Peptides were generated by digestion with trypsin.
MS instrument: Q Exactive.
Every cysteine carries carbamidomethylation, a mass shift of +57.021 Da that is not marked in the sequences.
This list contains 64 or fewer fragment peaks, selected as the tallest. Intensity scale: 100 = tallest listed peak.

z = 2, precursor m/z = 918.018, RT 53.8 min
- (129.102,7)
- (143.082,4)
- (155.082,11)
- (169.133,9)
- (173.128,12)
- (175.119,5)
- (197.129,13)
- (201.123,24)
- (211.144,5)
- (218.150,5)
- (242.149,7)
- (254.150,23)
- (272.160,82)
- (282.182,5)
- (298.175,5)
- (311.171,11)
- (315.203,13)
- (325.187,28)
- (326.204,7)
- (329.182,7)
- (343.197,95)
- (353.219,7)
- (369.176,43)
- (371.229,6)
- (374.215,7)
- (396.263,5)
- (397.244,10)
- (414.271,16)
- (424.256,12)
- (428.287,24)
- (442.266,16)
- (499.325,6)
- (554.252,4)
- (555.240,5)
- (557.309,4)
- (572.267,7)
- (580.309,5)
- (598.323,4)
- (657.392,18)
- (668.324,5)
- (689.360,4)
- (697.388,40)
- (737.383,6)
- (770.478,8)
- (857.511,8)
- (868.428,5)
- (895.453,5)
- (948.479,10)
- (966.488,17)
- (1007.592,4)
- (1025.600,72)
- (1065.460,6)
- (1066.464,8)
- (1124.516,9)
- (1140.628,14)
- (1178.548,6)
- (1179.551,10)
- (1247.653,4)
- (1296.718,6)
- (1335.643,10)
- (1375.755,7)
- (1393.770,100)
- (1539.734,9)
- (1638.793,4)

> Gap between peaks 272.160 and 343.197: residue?
The gap amounts to 71.037; the matching residue is alanine (A) at residue mass 71.037.

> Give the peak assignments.
| m/z | ion |
|---|---|
| 218.150 | y2 |
| 428.287 | y4 |
| 499.325 | y5 |
| 657.392 | y7 |
| 770.478 | y8 |
| 857.511 | y9 |
| 1025.600 | y11 |
| 1140.628 | y12 |
| 1296.718 | y14 |
| 1393.770 | y15 |
| 697.388 | y15++ |
| 201.123 | b2 |
| 272.160 | b3 |
| 343.197 | b4 |
| 442.266 | b5 |
| 129.102 | y1-H2O |
| 1007.592 | y11-H2O |
| 1375.755 | y15-H2O |
| 254.150 | b3-H2O |
| 325.187 | b4-H2O |
| 424.256 | b5-H2O |
| 173.128 | a2 |
| 315.203 | a4 |
| 414.271 | a5 |
| 143.082 | AA internal |
| 155.082 | PG internal |
| 211.144 | PL internal |
| 242.149 | AAV internal |
| 282.182 | APL internal |
| 329.182 | ASLG internal |
| 369.176 | PGVD internal |

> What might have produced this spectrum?
SLAAVPGVDPASLGTAPLAK
Assignment confidence: 0.95
Apparently also in the isolation window: VPVGFGVLTCDTVDQAR [z=2] - y1 175.119, b2 197.129, b4 353.219, y3 374.215, b6 557.309, y6 689.360, y9 1065.460, y10 1178.548